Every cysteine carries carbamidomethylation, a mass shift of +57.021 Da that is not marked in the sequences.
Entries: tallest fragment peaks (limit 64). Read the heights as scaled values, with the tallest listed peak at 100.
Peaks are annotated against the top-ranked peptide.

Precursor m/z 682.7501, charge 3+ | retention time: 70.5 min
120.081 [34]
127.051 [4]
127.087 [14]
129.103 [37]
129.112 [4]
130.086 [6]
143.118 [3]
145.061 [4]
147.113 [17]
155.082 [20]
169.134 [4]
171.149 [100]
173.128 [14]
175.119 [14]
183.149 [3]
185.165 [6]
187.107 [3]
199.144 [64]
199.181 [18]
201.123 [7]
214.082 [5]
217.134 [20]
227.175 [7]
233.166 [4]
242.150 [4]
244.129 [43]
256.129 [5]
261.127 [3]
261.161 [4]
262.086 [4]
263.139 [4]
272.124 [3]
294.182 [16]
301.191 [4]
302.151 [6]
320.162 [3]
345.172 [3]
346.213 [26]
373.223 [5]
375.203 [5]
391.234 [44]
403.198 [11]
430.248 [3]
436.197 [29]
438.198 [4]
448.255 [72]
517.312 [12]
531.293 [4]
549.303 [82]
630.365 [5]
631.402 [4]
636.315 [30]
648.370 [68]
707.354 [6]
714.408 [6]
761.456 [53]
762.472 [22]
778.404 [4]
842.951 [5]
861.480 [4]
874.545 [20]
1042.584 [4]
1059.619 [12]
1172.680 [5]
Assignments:
m/z 147.113: y1 +K
m/z 294.182: y2 +F
m/z 391.234: y3 +P
m/z 448.255: y4 +G
m/z 549.303: y5 +T
m/z 648.370: y6 +V
m/z 761.456: y7 +L
m/z 874.545: y8 +L
m/z 199.144: b2 +VV
m/z 346.213: b3 +F
m/z 1059.619: b10
m/z 129.103: y1-H2O
m/z 130.086: y1-NH3
m/z 373.223: y3-H2O
m/z 430.248: y4-H2O
m/z 531.293: y5-H2O
m/z 630.365: y6-H2O
m/z 1042.584: b10-NH3
m/z 171.149: a2
m/z 127.051: int. SG-H2O
m/z 127.087: int. GP-CO
m/z 145.061: int. SG
m/z 155.082: int. GP
m/z 173.128: int. LS-CO
m/z 199.181: int. LL-CO
m/z 201.123: int. LS
m/z 227.175: int. LL
m/z 233.166: int. FL-CO
m/z 242.150: int. QL
m/z 256.129: int. TGP
m/z 261.161: int. FL
m/z 302.151: int. GPF
m/z 403.198: int. TGPF
m/z 517.312: int. FLKQ
m/z 120.081: immonium F
Candidates:
- VVFLKQLSSGLLLVTGPFK [99%]
Mods: none
Precursor error: -0.2 ppm
Explained intensity: 76%
Cleavages seen: 11 of 18
Observed mass: 2045.228 Da

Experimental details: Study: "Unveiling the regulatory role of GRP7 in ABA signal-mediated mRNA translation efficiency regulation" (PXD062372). The sample was taken from Arabidopsis thaliana. Sample details: material: seedlings, 3 days old; strain: Col-0; genotype: pACTIN2::FLAG-eL18y transgenic; extract: anti-FLAG immunoprecipitate; method: in-gel digest, nanoLC-MS/MS Q Exactive. enzyme=trypsin. Fragmentation by HCD.